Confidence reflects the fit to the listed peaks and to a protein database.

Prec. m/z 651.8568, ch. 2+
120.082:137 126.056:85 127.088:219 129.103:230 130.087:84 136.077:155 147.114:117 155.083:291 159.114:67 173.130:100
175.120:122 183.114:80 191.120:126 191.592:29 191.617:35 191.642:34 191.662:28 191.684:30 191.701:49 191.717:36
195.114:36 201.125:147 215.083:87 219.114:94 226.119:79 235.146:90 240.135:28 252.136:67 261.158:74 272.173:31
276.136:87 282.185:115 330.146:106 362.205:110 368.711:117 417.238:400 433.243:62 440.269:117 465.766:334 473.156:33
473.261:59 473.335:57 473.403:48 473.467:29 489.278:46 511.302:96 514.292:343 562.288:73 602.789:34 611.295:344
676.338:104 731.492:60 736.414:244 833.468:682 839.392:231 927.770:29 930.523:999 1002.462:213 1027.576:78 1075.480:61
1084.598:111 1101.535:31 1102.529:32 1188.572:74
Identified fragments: imm. F 120.082, internal GP-CO 127.088, internal GP 155.083, y(1) 175.120, a(2) 191.120, internal PP 195.114, b(2) 219.114, internal PQ 226.119, internal APA 240.135, internal GPP 252.136, y(2) 272.173, b(3) 276.136, y(7)^2+ 368.711, y(8)^2+ 417.238, y(4) 440.269, y(9)^2+ 465.766, y(5) 511.302, y(10)^2+ 514.292, y(7) 736.414, y(8) 833.468, y(9) 930.523, y(10) 1027.576, y(11) 1084.598
Possible sequences:
- AFGPPPPQAPAPR (confidence 99%)
Modified residues: none
Molecular formula: C61H91N17O15
Precursor error: +8.4 ppm
Intensity explained: 58%
Cleavages seen: 9 of 12
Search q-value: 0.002
Protein: Structure-specific endonuclease subunit SLX1 (SLX1A, Q9BQ83)
Organism: Homo sapiens
Peptide ends: one end was not made by the enzyme

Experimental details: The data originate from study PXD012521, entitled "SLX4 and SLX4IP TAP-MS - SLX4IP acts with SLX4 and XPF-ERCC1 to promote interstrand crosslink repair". Sample from Homo sapiens. Tandem affinity purification–mass spectrometry was used to identify interaction partners of SLX4IP and SLX4 in interstrand crosslink repair. HEK293T cells stably expressed SFB-tagged SLX4IP (C-terminal tag) or SLX4 (N- or C-terminal tag), either untreated or treated with mitomycin C; one purification per condition. Sample details: strain: HEK293T; material: cells; treatment: untreated; extract: tandem affinity purification (streptavidin and S-protein beads). The protease here was trypsin. Instrument = Q Exactive; fragmentation = HCD.